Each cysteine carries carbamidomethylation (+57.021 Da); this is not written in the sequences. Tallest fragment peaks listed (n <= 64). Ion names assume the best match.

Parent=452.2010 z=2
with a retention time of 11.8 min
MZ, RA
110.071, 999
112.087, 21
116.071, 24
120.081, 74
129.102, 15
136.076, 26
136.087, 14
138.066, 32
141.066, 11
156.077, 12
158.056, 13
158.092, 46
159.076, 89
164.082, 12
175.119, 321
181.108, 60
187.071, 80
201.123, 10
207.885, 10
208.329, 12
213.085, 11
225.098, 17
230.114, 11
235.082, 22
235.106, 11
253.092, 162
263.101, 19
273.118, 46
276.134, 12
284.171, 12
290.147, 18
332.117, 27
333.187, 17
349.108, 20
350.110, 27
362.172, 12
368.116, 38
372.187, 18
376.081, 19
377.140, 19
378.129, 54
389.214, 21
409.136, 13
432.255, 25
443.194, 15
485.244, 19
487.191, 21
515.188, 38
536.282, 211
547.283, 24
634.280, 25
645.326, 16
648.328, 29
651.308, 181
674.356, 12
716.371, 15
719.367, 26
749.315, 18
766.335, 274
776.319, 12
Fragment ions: 110.071 imm. H; 112.087 imm. R-17; 120.081 imm. F; 158.092 y1-17; 175.119 y1; 225.098 a2; 235.082 b2-18; 235.106 int(DF-28); 253.092 b2; 263.101 int(DF); 273.118 y2-17; 290.147 y2; 350.110 b3-18; 362.172 int(DFV); 368.116 b3; 372.187 y3-17; 378.129 int(DDF); 389.214 y3; 443.194 precursor-18(2+); 487.191 a4; 515.188 b4; 536.282 y4; 634.280 y5-17; 651.308 y5; 749.315 y6-17; 766.335 y6
Interpretation: HDDFVDR, 99%
Mods: none | Chemical formula: C38H54N12O14 | Calculated monoisotopic mass: 902.3882 Da | Share of listed intensity explained: 78% | Cleavages seen: 6 of 6 | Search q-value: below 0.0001 | Precursor neutral mass: 902.387 Da | Order not shown by the fragments: none

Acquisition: Protein cleavage by trypsin. The instrument was Q Exactive, and the fragmentation method was HCD.